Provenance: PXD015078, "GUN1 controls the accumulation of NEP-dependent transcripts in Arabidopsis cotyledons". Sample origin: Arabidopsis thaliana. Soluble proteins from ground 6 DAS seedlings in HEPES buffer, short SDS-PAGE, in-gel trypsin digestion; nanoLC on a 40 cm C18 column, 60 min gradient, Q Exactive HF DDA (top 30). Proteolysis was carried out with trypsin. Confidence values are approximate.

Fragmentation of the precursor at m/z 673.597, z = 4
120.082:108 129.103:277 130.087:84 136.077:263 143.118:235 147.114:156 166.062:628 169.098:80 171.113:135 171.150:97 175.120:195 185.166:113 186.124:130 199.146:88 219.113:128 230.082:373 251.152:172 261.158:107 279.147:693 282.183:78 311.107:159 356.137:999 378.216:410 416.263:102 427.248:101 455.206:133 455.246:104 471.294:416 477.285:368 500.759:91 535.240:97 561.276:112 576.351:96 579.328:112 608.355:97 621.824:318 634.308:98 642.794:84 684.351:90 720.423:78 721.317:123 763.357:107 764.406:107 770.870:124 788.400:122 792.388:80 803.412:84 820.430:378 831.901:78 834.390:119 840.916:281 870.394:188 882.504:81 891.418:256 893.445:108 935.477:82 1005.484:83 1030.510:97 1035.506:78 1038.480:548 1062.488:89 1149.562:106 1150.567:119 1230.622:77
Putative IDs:
#1 AVLK[Carbamidomethyl]IGENEPSEHSIHENAYGLAR	30%
Neutral mass: 2690.359 Da
Matched peaks:
- immonium Y, 136.077
- a2, 143.118
- b2, 171.113
- y1, 175.120
- y4, 416.263
- y5, 579.328
- y12^2, 684.351
- y7, 764.406
- y14^2, 792.388
- y15-H2O^2, 831.901
- y15^2, 840.916
- b8, 882.504
- y8, 893.445
- y9, 1030.510
- y11, 1230.622